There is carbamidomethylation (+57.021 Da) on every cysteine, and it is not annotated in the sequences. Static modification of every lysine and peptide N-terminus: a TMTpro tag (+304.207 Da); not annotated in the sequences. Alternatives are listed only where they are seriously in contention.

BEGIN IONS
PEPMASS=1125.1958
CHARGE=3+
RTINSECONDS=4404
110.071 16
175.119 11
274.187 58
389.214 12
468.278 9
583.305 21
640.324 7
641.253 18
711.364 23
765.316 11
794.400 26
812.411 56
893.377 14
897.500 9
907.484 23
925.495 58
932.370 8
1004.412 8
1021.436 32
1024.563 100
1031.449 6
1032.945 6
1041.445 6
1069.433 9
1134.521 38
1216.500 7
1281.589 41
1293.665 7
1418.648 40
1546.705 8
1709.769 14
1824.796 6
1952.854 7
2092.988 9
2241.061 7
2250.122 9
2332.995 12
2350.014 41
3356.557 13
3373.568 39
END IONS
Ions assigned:
175.119: y1 +R
274.187: y2 +V
389.214: y3 +D
765.316: y6 +CTD
893.377: y7 +Q
1021.436: y8 +Q
1134.521: y9 +I
1281.589: y10 +F
1418.648: y11 +H
1546.705: y12 +Q
1709.769: y13 +Y
1824.796: y14 +D
1952.854: y16 +GA
2350.014: y20
468.278: b1 +Y
583.305: b2 +D
640.324: b3 +G
711.364: b4 +A
812.411: b5 +T
925.495: b6 +I
1024.563: b7 +V
1293.665: b10 +PGD
2092.988: b17
1004.412: y8-NH3
2332.995: y20-NH3
794.400: b5-H2O
907.484: b6-H2O
897.500: a6
3373.568: precursor
110.071: Imm-H
Proposed sequence: YDGATIVPGDQGADYQHFIQQCTDDVR [99%]
Chemical formula: C139[13C]7H218N38[15N]2O50S
Theoretical neutral mass: 3372.5642 Da
Matched intensity: 90%
Bond coverage: 21 of 26
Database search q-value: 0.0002
Measured neutral mass: 3372.566 Da

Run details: Source species: Rattus norvegicus. Sample details: material: hippocampus; time: young adult (8 weeks old at start); tmt mix: ethanol gavage and water gavage rats; fraction: 22. Digestion: trypsin. Mass spectrometer: Q Exactive HF.